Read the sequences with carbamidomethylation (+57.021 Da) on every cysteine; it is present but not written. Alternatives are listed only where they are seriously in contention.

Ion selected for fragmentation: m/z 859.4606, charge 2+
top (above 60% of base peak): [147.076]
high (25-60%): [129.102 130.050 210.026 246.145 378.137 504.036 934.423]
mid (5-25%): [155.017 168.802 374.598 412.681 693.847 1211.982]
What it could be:
* KQNEEIINAFASLLQ (confidence 60%)
* other (confidence 40%)
Neutral mass: 1716.907 Da
Annotated peaks: 147.08 [y1 +Q] | 130.05 [y1-NH3]

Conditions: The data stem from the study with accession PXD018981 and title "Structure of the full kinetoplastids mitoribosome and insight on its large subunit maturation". Species in the dataset: Leishmania tarentolae and Trypanosoma cruzi cruzi. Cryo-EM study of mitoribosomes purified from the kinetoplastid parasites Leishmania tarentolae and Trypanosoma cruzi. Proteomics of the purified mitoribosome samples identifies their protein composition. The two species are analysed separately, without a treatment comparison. Digest: trypsin. How were the spectra acquired? On Q Exactive, using HCD.